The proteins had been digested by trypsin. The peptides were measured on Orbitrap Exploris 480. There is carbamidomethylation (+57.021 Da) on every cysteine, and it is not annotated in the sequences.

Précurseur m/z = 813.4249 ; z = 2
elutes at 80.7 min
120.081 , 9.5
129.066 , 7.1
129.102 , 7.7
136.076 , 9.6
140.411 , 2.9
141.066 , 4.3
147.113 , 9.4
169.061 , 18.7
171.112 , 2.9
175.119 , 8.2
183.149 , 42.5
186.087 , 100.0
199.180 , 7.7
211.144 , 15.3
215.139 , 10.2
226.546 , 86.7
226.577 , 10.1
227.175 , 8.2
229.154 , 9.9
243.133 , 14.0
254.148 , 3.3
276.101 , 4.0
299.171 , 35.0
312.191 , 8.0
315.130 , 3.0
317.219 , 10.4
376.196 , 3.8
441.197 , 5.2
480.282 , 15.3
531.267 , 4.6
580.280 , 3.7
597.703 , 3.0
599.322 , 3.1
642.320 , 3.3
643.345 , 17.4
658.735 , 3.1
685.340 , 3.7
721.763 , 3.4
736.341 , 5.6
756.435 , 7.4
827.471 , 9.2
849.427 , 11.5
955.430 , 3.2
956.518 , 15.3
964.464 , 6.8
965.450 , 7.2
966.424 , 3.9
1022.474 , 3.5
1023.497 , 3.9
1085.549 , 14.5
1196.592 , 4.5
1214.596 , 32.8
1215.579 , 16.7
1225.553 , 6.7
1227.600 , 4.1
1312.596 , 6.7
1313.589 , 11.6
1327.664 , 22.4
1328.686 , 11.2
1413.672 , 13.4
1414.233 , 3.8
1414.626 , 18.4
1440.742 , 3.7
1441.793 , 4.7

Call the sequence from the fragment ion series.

The 2+ precursor at m/z 813.4249 corresponds to a neutral mass of 1624.835 Da.

Starting from water plus a proton (19.018), the y series reads from the C-terminus:
y1 147.113: +128.095 = K
y3 317.219: +170.106 = possibly A + V, or G + L/I (order not shown)
y4 480.282: +163.063 = Y
y5 643.345: +163.063 = Y
y6 756.435: +113.090 = L/I
y7 827.471: +71.036 = A
y8 956.518: +129.047 = E
y9 1085.549: +129.031 = E
y10 1214.596: +129.047 = E
y11 1327.664: +113.068 = L/I
MH+ minus the last y ion: 298.18 = an unassigned stretch

Reading the b ions from the N-terminus, with a proton (1.007) as the start:
b2 186.087: +185.080 = possibly A + N, or G + Q (order not shown)
b3 299.171: +113.084 = L/I

Sequence with mass gaps: <gap 185.080>LLEEEALYY<gap 170.106>K. Read L as L or I.

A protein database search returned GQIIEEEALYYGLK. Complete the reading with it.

GQ accounts for the 185.080 gap (calc. 185.080).
GL accounts for the 170.106 gap (calc. 170.106).
The peptide's calculated mass is 1624.835 Da.

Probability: 99%
Marked peaks: {"129.102": "y1-H2O", "136.076": "Imm-Y", "147.113": "y1", "169.061": "b2-NH3", "171.112": "int. GL", "186.087": "b2", "199.180": "int. II-CO", "215.139": "int. IE-CO", "227.175": "int. II", "243.133": "int. IE", "299.171": "b3", "317.219": "y3", "480.282": "y4", "643.345": "y5", "756.435": "y6", "827.471": "y7", "956.518": "y8", "1085.549": "y9", "1196.592": "y10-H2O", "1214.596": "y10", "1327.664": "y11"}